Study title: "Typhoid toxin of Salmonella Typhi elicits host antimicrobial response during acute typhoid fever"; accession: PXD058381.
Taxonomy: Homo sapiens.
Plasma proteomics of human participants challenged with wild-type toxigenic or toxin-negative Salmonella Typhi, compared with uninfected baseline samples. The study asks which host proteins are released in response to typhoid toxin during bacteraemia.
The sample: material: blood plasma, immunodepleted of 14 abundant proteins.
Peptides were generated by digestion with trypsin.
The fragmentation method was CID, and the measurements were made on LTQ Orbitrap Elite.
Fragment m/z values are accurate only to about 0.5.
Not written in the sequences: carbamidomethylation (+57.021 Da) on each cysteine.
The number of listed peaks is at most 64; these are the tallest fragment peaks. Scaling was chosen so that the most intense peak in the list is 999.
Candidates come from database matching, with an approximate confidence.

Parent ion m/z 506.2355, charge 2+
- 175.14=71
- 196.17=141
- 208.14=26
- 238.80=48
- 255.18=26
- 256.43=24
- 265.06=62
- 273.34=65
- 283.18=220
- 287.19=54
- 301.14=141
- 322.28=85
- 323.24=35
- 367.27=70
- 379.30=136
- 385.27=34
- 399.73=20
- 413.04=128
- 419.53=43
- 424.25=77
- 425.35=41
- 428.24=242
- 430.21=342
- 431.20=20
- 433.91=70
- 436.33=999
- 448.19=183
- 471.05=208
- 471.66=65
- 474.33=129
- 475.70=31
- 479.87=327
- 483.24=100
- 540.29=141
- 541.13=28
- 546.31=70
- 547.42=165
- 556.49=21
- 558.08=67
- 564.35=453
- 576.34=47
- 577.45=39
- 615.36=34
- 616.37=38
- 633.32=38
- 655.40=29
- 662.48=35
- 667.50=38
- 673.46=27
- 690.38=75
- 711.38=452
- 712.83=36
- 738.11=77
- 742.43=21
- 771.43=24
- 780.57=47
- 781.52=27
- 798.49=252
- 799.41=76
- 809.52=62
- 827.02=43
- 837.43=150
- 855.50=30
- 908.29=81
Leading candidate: [Formyl]-QGSFQGGFR (0.90)
Calculated monoisotopic mass: 1010.4570 Da; Precursor error: -0.5 ppm; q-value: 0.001; Precursor neutral mass: 1010.456 Da; Order not fixed by the main ion series: none
Annotated peaks: 175.14 = y1; 196.17 = b2-18; 283.18 = b3-18; 301.14 = b3; 322.28 = y2; 379.30 = y3; 399.73 = y7^2; 428.24 = y8^2; 430.21 = b4-18; 436.33 = y4; 448.19 = b4; 546.31 = y5-18; 547.42 = y5-17; 564.35 = y5; 576.34 = b5; 615.36 = b6-18; 616.37 = b6-17; 633.32 = b6; 690.38 = b7; 711.38 = y6; 798.49 = y7; 799.41 = y7+i; 837.43 = b8; 855.50 = y8